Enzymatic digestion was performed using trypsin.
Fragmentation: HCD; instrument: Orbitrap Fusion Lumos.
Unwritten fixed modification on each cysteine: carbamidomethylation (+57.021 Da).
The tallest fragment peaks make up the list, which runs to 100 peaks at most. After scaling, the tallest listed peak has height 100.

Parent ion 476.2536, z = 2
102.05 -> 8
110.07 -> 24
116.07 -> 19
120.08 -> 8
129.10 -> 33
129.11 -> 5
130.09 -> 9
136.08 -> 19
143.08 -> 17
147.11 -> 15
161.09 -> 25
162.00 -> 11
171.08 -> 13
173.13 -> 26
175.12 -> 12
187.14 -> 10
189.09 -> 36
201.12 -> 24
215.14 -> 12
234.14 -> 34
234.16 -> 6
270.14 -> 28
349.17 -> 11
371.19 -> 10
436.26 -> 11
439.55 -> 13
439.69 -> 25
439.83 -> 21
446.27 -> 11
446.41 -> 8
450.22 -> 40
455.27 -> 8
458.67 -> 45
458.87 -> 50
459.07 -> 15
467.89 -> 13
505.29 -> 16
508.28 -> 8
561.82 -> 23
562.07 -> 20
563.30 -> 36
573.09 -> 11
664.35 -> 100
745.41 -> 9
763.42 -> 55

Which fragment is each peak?
| m/z | ion |
|---|---|
| 147.11 | y1 |
| 234.14 | y2 |
| 349.17 | y3 |
| 450.22 | y4 |
| 563.30 | y5 |
| 664.35 | y6 |
| 763.42 | y7 |
| 189.09 | b2 |
| 129.10 | y1-H2O |
| 130.09 | y1-NH3 |
| 745.41 | y7-H2O |
| 171.08 | b2-H2O |
| 270.14 | b3-H2O |
| 371.19 | b4-H2O |
| 161.09 | a2 |
| 173.13 | int. TV-CO |
| 187.14 | int. TI-CO |
| 201.12 | int. TV |
| 215.14 | int. TI |

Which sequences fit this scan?
STVTITDSK (confidence 0.99)

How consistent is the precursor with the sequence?
By calculation the m/z is 476.2533, which means an error of +0.6 ppm.

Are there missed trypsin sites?
No missed sites.